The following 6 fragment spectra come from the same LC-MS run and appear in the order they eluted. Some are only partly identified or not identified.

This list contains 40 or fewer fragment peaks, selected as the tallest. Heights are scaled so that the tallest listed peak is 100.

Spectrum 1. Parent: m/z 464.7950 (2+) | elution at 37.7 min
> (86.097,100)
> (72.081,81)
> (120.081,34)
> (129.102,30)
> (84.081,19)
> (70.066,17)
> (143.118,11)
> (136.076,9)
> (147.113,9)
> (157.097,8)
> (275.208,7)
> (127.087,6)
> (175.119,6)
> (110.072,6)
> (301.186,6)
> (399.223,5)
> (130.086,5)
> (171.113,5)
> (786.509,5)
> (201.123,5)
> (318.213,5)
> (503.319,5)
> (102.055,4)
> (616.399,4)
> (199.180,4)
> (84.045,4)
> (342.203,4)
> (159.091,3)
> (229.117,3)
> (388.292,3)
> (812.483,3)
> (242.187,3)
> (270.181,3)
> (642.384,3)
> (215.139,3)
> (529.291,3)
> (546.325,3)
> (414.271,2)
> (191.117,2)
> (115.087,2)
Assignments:
y1 +K	147.113
y2 +K[+43.0058]	318.213
y4 +DI	546.325
b2 +VG	157.097
b3 +L	270.181
y1-17	130.086
y2-17	301.186
y3-17	414.271
y5-17	642.384
y7-17	812.483
a2	129.102
a3	242.187
internal-GL-28	143.118
internal-GL	171.113
internal-LD-28	201.123
internal-LD	229.117
internal-LLD	342.203
internal-GLLD	399.223
imm(V)	72.081
imm(K-17)	84.081
imm(L/I)	86.097
Peptide: VGLLDIK[+43.0058]K
P(correct): 0.45
Not ruled out: [+43.0058]-VGLLDIKK (0.25)

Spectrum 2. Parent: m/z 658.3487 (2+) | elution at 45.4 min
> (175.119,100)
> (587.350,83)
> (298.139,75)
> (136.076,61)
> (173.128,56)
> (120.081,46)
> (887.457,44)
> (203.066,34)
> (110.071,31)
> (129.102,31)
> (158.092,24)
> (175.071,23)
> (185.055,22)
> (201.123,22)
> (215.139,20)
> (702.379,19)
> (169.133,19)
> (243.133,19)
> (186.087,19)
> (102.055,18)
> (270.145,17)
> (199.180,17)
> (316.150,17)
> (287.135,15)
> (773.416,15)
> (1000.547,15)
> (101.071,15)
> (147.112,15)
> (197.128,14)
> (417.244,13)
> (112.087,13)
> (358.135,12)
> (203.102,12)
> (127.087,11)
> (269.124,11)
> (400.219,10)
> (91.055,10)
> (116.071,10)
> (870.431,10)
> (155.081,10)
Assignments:
y1 +R	175.119
y3 +IE	417.244
y5 +GL	587.350
y6 +N[+0.9840]	702.379
y7 +A	773.416
y8 +N	887.457
y9 +I	1000.547
b2 +DS	203.066
b3 +L	316.150
y1-17	158.092
y2-17	287.135
y3-17	400.219
y8-17	870.431
b2-18	185.055
b3-18	298.139
a2	175.071
internal-SL-28	173.128
internal-NA	186.087
internal-SL	201.123
internal-IE-28	215.139
internal-IE	243.133
internal-NAN[+0.9840]G	358.135
imm(E)	102.055
imm(R-17)	112.087
Peptide: DSLINAN[+0.9840]GLIER
P(correct): 0.50
Not ruled out: DSLINAN[+0.9840]GIIER (0.50)

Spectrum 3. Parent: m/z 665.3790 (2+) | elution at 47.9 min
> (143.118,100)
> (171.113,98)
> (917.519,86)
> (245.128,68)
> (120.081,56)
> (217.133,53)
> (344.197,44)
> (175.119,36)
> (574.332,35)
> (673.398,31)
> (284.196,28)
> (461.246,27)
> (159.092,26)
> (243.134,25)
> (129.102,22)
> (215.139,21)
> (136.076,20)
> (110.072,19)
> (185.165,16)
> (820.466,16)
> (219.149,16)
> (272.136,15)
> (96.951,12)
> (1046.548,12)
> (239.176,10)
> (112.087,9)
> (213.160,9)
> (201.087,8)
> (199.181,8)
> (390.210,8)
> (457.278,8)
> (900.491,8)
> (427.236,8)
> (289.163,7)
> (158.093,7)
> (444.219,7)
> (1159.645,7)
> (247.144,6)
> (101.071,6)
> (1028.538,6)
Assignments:
y1 +R	175.119
y2 +N	289.163
y3 +T	390.210
y4 +A	461.246
y5 +I	574.332
y6 +V	673.398
y7 +F	820.466
y8 +P	917.519
y10 +IE	1159.645
b2 +AV	171.113
b3 +I	284.196
y1-17	158.093
y2-17	272.136
y4-17	444.219
y8-17	900.491
a2	143.118
internal-VI-28	185.165
internal-VI	213.160
internal-IE-28	215.139
internal-PF-28	217.133
internal-FV-28	219.149
internal-IE	243.134
internal-PF	245.128
internal-FV	247.144
internal-PFV	344.197
internal-PFVI	457.278
imm(R-17)	112.087
imm(F)	120.081
Peptide: AVIEPFVIATNR
P(correct): 0.99

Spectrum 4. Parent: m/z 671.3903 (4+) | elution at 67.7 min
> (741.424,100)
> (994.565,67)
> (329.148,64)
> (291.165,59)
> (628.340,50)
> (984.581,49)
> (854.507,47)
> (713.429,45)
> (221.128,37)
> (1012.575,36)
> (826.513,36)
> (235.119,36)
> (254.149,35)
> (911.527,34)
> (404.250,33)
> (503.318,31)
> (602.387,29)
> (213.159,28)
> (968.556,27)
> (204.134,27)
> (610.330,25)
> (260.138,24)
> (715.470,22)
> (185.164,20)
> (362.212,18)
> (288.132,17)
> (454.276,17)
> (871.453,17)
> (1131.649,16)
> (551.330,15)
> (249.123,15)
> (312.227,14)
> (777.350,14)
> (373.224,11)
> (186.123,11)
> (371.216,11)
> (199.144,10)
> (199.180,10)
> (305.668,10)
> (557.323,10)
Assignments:
y2 +GK	204.134
y3 +S	291.165
y4 +L	404.250
y5 +V	503.318
y6 +V	602.387
y7 +L	715.470
b15^2+	871.453
y2-18	186.123
Peptide: AK[+57.0215]PHTIFLPQHIDADLILVVLSGK
P(correct): 0.10
Not ruled out: AKPHTIFLPQH[+57.0215]IDADLILVVLSGK (0.10); AKPH[+57.0215]TIFLPQHIDADLILVVLSGK (0.10)

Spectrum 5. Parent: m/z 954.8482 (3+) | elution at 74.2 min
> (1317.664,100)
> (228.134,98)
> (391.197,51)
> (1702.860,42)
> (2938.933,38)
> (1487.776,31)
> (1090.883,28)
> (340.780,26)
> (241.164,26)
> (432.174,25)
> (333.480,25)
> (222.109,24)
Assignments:
y11	1317.664
y13 +GI	1487.776
y15 +SQ	1702.860
b2 +IN	228.134
b3 +Y	391.197
Peptide: INYLATSVIALSQGIPFFHSGDEILR via the M+1 peak
P(correct): 0.60

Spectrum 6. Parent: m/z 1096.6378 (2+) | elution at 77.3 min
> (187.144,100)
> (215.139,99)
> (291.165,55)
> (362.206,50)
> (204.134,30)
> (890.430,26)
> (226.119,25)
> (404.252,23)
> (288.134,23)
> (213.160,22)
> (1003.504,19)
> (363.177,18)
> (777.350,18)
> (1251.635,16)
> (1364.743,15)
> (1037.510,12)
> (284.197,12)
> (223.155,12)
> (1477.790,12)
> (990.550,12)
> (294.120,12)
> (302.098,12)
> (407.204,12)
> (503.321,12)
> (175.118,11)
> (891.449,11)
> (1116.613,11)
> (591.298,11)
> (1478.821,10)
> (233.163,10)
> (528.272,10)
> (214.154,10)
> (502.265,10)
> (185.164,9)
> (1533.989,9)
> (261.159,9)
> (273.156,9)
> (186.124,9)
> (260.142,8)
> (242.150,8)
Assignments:
y2 +GK	204.134
y3 +S	291.165
y4 +L	404.252
y5 +V	503.321
b2 +TI	215.139
b3 +F	362.206
b11	1251.635
b12 +L	1364.743
b13 +I	1477.790
y2-18	186.124
y3-18	273.156
a2	187.144
internal-LV-28	185.164
internal-LV	213.160
internal-PQ	226.119
internal-IF-28	233.163
internal-IF	261.159
internal-DAD	302.098
internal-PQH	363.177
Peptide: TIFLPQHIDADLILVVLSGK
P(correct): 0.90

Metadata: Protease: trypsin. Spectra were acquired by HCD fragmentation.